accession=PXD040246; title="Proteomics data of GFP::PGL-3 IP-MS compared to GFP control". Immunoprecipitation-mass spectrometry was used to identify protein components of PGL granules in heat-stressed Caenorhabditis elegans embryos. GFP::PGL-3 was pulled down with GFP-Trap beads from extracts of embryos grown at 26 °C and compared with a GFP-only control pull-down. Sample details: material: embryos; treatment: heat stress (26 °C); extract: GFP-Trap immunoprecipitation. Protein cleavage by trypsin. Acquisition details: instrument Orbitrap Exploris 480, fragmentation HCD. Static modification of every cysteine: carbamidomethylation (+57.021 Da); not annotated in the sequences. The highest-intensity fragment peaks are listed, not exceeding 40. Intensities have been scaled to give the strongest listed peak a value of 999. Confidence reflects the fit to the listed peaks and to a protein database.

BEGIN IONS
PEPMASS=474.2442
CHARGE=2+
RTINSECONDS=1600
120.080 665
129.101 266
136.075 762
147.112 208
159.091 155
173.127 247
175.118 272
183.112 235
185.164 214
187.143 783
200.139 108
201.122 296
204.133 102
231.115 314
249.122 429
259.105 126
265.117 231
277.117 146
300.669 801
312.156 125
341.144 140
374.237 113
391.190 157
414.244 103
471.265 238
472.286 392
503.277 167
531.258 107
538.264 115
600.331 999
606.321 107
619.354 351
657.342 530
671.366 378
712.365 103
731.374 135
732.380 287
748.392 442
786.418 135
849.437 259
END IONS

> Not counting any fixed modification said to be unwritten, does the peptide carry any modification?
No modifications to list.

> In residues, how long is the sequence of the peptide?
Its length is 8 residues.

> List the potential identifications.
EFAPENLK
Estimated confidence: 0.99
Close rivals: none

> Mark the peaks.
imm(F)	120.080
y1-H2O	129.101
y1	147.112
a2	249.122
b2-H2O	259.105
b2	277.117
y5^2	300.669
PEN internal	341.144
y3	374.237
y4	503.277
y5	600.331
y6	671.366

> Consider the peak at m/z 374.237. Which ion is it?
That peak, m/z 374.237, is y3: the last 3 residues (NLK), charge 1+.